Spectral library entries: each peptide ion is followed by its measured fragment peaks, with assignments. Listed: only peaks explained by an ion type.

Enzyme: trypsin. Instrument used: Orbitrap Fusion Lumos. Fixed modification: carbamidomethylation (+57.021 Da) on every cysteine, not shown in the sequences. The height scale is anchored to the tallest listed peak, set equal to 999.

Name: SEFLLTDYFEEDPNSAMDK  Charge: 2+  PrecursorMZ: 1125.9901
<pre>
120.081 / 262 Imm-F
129.102 / 30 y1-H2O
136.075 / 41 Imm-Y
147.112 / 35 y1
189.086 / 82 a2
199.071 / 24 b2-H2O
199.180 / 38 int(LL-CO)
212.103 / 64 int(PN)
217.081 / 497 b2
227.176 / 34 int(LL)
233.164 / 130 int(FL-CO)
251.101 / 60 int(DY-CO)
261.160 / 126 int(FL)
262.138 / 88 y2
277.119 / 62 int(EF)
279.096 / 40 int(DY)
281.123 / 28 int(PNS-H2O)
299.134 / 73 int(PNS)
312.154 / 42 int(LTD-H2O)
330.166 / 54 int(LTD)
346.138 / 56 b3-H2O
364.150 / 769 b3
370.171 / 65 int(PNSA)
380.144 / 39 int(TDY)
393.179 / 112 y3
449.239 / 70 a4
459.222 / 41 b4-H2O
464.218 / 86 y4
477.233 / 180 b4
501.212 / 36 int(PNSAM)
521.186 / 25 int(FEED)
551.247 / 109 y5
562.320 / 26 a5
572.312 / 30 b5-H2O
590.315 / 22 b5
616.235 / 155 int(PNSAMD)
665.287 / 33 y6
744.330 / 44 y7-H2O
745.319 / 56 y7-NH3
762.344 / 999 y7
877.371 / 177 y8
1006.419 / 87 y9
1135.456 / 91 y10
1282.526 / 138 y11
1445.581 / 31 y12
1560.594 / 29 y13
1661.642 / 38 y14
</pre>
Conf.: confident

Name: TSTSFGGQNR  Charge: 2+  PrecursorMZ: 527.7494
<pre>
120.081 / 104 Imm-F
158.092 / 21 y1-NH3
161.092 / 302 a2
171.076 / 180 b2-H2O
175.118 / 72 y1
189.087 / 227 b2
207.111 / 61 int(SF-CO)
235.107 / 21 int(SF)
272.123 / 127 b3-H2O
289.161 / 35 y2
359.156 / 46 b4-H2O
374.179 / 21 y7-H2O^2
383.185 / 18 y7^2
417.220 / 22 y3
474.239 / 197 y4
514.235 / 28 y5-NH3
531.262 / 999 y5
661.308 / 46 y6-NH3
678.330 / 819 y6
747.353 / 40 y7-H2O
765.361 / 805 y7
848.402 / 159 y8-H2O
866.409 / 560 y8
953.435 / 92 y9
</pre>
Conf.: confident